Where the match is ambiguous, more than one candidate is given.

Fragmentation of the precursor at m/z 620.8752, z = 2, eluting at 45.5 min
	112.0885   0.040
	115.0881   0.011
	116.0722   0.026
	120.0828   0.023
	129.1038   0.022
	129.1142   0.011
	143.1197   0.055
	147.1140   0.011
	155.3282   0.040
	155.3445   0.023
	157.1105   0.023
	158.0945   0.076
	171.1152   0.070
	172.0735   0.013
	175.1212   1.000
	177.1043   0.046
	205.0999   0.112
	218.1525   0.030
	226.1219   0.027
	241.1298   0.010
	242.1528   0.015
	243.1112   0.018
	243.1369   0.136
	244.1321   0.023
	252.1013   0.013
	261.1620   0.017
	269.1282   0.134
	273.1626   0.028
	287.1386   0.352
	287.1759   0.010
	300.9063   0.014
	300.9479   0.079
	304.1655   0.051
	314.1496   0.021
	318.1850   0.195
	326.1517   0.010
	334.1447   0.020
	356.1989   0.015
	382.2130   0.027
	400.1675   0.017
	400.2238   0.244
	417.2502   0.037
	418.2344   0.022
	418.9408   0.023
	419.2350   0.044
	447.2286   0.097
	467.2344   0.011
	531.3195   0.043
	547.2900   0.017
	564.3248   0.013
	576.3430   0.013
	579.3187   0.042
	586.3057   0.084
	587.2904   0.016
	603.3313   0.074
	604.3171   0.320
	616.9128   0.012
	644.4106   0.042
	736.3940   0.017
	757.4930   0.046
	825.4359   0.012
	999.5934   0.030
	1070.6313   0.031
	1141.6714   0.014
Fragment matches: 129.10 is y1-H2O, 143.12 is a2, 147.11 is y1, 171.12 is b2, 218.15 is y2, 242.15 is b3, 356.20 is b4, 400.22 is y4-H2O, 418.23 is y4, 467.23 is b5-NH3, 531.32 is y5, 644.41 is y6, 757.49 is y7, 999.59 is y9, 1070.63 is y10, 1141.67 is y11
What it could be:
* VAANQLILAEAK, 99%
Modified residues: none | Formula: C55H97N15O17 | Share of listed intensity explained: 17% | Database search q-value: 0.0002 | Source protein: Tyrosine-protein phosphatase (RAK27_10995, A0AAW9K7F6)

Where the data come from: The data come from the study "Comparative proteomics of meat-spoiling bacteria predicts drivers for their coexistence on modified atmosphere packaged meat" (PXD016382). Recorded for this sample: material: bacterial cells; medium: meat simulation medium; time: exponential growth phase. The digest was prepared with trypsin. Peptides were fragmented with HCD and the spectra were recorded on Q Exactive HF-X.